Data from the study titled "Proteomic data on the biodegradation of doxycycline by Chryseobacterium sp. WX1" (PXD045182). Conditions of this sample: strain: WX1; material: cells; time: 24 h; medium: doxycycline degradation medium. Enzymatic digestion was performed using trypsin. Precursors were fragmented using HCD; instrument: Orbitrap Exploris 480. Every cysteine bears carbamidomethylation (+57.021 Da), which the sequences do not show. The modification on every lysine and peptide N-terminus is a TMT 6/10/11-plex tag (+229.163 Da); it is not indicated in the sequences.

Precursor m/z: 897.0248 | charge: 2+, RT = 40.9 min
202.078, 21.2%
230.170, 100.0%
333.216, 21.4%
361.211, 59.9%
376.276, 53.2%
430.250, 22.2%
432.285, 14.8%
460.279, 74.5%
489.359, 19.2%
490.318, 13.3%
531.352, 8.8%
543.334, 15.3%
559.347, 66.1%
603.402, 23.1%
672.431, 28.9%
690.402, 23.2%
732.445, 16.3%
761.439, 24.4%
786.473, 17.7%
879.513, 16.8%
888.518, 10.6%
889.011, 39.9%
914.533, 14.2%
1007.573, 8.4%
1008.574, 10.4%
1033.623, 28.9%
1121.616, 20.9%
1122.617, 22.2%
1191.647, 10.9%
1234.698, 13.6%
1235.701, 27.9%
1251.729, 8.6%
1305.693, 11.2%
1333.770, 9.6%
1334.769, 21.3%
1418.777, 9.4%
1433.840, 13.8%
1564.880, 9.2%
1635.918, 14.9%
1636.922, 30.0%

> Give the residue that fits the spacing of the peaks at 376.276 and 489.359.
The interval measures 113.083 and matches leucine or isoleucine (L/I), residue mass 113.084.

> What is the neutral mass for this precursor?
Neutral mass = 2 × (m/z − 1.00728) = 1792.035 Da.

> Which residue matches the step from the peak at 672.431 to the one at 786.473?
Subtraction gives 114.042, which matches the residue mass of asparagine (N) (114.043).

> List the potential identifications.
  MVVLNQFENLK (very high, 99%)

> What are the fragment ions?
intact tag (230.17), a1 (333.22), b1 (361.21), y1 (376.28), a2 (432.29), b2 (460.28), y2 (489.36), a3 (531.35), b3 (559.35), y3 (603.40), b4 (672.43), y4 (732.45), b5 (786.47), y5 (879.51), precursor-NH3++ (888.52), b6 (914.53), y6 (1007.57), y6 isotope (1008.57), y7 (1121.62), y7 isotope (1122.62), y8 (1234.70), y9 (1333.77)
Another precursor seems to contribute: AEIFAPAYLVNK [z=2] - b2 (430.25), y2 (490.32), b3 (543.33), b4 (690.40), b5 (761.44), y7 (1033.62), y9 (1251.73)